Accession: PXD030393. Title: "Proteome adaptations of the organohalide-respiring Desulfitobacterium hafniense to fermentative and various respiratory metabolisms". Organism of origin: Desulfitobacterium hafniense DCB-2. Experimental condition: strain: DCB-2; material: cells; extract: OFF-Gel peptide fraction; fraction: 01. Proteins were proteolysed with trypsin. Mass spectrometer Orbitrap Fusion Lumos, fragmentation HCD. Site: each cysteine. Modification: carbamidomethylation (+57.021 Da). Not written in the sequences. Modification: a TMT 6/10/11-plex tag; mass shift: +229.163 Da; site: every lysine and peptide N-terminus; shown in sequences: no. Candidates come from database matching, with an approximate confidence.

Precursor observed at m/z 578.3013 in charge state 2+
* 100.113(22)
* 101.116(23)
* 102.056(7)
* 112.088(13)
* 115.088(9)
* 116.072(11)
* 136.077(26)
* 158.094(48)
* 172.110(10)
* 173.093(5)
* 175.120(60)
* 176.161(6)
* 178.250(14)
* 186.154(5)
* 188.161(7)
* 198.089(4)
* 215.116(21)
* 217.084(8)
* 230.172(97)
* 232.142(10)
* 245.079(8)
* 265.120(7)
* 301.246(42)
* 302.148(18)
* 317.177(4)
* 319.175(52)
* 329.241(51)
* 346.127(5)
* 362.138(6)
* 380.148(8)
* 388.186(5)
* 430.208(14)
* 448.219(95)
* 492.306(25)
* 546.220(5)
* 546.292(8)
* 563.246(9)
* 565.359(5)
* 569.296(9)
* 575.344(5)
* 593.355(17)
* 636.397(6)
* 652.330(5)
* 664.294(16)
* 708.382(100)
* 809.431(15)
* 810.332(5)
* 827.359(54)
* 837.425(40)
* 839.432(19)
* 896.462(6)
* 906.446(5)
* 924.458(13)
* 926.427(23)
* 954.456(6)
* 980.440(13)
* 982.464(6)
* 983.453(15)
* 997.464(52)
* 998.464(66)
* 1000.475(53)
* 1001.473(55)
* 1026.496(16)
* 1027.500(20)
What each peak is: 175.120 -> y1 +R | 232.142 -> y2 +G | 319.175 -> y3 +S | 448.219 -> y4 +E | 563.246 -> y5 +D | 664.294 -> y6 +T | 827.359 -> y7 +Y | 329.241 -> b1 +V | 492.306 -> b2 +Y | 593.355 -> b3 +T | 708.382 -> b4 +D | 837.425 -> b5 +E | 924.458 -> b6 +S | 158.094 -> y1-NH3 | 215.116 -> y2-NH3 | 302.148 -> y3-NH3 | 430.208 -> y4-H2O | 546.220 -> y5-NH3 | 810.332 -> y7-NH3 | 575.344 -> b3-H2O | 906.446 -> b6-H2O | 301.246 -> a1 | 565.359 -> a3 | 809.431 -> a5 | 896.462 -> a6 | 569.296 -> p-H2O 2+ | 217.084 -> int TD | 245.079 -> int DE | 265.120 -> int YT | 346.127 -> int TDE | 362.138 -> int YTD-H2O | 380.148 -> int YTD | 102.056 -> imm. E | 112.088 -> imm. R-NH3 | 136.077 -> imm. Y | 230.172 -> cleaved tag
Top candidate: VYTDESGR
Conf.: 99%
Other contenders: -
PTMs: only the fixed ones | Elemental formula: C46[13C]4H79N12[15N]O18 | Theoretical neutral mass: 1154.5771 Da | Precursor error: +9.5 ppm | Intensity explained: 65% | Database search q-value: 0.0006 | Protein match: Band 7 protein (Dhaf_3314, B8G2I2) | Species: Desulfitobacterium hafniense | Stretches of unproven order: none